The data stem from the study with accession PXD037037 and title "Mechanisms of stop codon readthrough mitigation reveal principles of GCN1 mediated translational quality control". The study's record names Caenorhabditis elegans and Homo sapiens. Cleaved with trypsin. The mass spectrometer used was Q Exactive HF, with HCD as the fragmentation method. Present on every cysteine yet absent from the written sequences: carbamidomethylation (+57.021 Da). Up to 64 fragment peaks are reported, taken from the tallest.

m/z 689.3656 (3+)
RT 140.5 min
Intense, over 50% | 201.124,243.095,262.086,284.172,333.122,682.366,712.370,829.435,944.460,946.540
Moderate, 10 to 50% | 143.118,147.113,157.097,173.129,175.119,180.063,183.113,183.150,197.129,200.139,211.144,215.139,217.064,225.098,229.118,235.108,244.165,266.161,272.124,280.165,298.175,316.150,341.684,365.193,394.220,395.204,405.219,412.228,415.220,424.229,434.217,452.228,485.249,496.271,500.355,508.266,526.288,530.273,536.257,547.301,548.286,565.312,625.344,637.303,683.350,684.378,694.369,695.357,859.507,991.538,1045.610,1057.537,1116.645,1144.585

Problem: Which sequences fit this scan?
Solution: QVHSLFPLSLDFGGGVQHK
Confidence: 99%

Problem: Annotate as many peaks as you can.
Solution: y(1) 147.113, y(2) 284.172, y(3) 412.228, y(6) 625.344, y(7) 682.366, y(7)^2 341.684, y(8) 829.435, y(8)^2 415.220, y(9) 944.460, y(10) 1057.537, y(11) 1144.585, b(3) 365.193, b(4) 452.228, b(5) 565.312, b(6) 712.370, b(7)^2 405.219, y(2)-H2O 266.161, y(3)-H2O 394.220, y(3)-NH3 395.204, b(4)-H2O 434.217, b(5)-H2O 547.301, b(5)-NH3 548.286, b(6)-H2O 694.369, b(6)-NH3 695.357, b(9)-H2O 991.538, b(9)-H2O^2 496.271, a(2) 200.139, a(4) 424.229, precursor-H2O^3 683.350, int(GV) 157.097, int(SL-CO) 173.129, int(SL-H2O) 183.113, int(PL-CO) 183.150, int(SL) 201.124, int(PL) 211.144, int(HS) 225.098, int(LD) 229.118, int(PLS-H2O) 280.165, int(PLS) 298.175, int(SLD) 316.150, int(HSLF) 485.249, int(PLSLD) 526.288

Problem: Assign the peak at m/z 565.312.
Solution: m/z 565.312 represents b(5), namely the first 5 residues (QVHSL), charge 1+.

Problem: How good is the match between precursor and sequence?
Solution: Calculated m/z 689.3654 implies an error of +0.2 ppm.

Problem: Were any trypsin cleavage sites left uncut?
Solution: There are none.